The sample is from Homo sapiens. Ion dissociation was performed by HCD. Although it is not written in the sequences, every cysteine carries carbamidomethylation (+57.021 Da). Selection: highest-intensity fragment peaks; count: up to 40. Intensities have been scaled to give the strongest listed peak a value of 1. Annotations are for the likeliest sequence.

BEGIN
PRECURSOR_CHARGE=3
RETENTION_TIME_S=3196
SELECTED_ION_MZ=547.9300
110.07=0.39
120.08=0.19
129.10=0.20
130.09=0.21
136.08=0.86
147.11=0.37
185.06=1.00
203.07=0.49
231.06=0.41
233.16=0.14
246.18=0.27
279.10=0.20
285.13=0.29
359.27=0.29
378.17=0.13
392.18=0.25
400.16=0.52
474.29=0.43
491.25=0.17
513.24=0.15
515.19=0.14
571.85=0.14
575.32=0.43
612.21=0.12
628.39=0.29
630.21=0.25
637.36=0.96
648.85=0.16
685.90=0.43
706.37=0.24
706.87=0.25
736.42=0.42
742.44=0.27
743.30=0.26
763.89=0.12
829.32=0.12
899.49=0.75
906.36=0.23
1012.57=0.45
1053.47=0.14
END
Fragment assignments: 147.11 y1 +K | 246.18 y2 +V | 359.27 y3 +L | 474.29 y4 +D | 637.36 y5 +Y | 736.42 y6 +V | 899.49 y7 +Y | 1012.57 y8 +I | 575.32 y9++ +H | 648.85 y10++ +F | 706.37 y11++ +D | 763.89 y12++ +D | 231.06 b2 +DD | 630.21 b5 +DFH | 743.30 b6 +I | 906.36 b7 +Y | 129.10 y1-H2O | 130.09 y1-NH3 | 612.21 b5-H2O | 203.07 a2 | 279.10 YD internal | 285.13 FH internal | 378.17 VYD internal | 392.18 YDL internal | 400.16 DFH internal | 491.25 VYDL internal | 513.24 DFHI internal | 515.19 DDFH internal | 110.07 Imm-H | 120.08 Imm-F | 136.08 Imm-Y | 706.87 y11++ iso1
Candidates:
* DDDFHIYVYDLVK | 99%
Elemental formula: C77H108N16O24 | Precursor mass error: -2.5 ppm